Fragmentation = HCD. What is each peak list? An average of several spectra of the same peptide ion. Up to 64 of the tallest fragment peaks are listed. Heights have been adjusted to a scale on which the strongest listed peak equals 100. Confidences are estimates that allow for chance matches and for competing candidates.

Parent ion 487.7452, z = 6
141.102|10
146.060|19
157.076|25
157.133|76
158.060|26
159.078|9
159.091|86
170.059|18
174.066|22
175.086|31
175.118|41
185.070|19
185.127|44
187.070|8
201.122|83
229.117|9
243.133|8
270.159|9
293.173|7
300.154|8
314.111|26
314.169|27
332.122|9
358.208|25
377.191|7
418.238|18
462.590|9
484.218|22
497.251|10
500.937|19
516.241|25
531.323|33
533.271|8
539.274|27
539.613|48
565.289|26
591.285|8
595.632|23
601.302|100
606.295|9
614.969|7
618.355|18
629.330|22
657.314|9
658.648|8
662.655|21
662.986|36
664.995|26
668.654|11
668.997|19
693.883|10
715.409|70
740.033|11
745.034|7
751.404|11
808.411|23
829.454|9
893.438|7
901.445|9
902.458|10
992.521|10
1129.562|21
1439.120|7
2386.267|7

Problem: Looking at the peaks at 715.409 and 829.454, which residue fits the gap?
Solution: They sit 114.045 apart, and that matches asparagine (N) (residue mass 114.043).

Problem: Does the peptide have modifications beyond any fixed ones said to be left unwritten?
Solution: Yes, list a sodium ion in place of a proton on E3.

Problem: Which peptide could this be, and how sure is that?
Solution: ALEWLADIWWDDKKHYNPSLKDR + a sodium ion in place of a proton (+21.982 Da) (site open) [secure]

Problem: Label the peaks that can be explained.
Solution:
175.118	y1
418.238	y3
531.323	y4
618.355	y5
715.409	y6
358.208	y6++
829.454	y7
992.521	y8
1129.562	y9
565.289	y9++
377.191	y9+++
629.330	y10++
462.590	y11+++
500.937	y12+++
808.411	y13++
539.274	y13+++
901.445	y14++
601.302	y14+++
185.127	b2
157.133	a2
159.078	int AD-CO
187.070	int AD
201.122	int SL
229.117	int DI
300.154	int LAD
159.091	immonium W
539.613	y13+++ 13C

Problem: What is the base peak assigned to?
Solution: Ion y14+++ is the peak at m/z 601.302: the last 14 residues (WDDKKHYNPSLKDR), charge 3+.

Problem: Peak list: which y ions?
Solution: y1, y3, y4, y5, y6, y7, y8, y9, y10, y11, y12, y13 and y14.

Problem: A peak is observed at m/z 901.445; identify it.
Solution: The annotation at m/z 901.445 is y14++, which stands for the last 14 residues (WDDKKHYNPSLKDR), charge 2+.

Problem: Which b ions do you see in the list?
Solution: b2.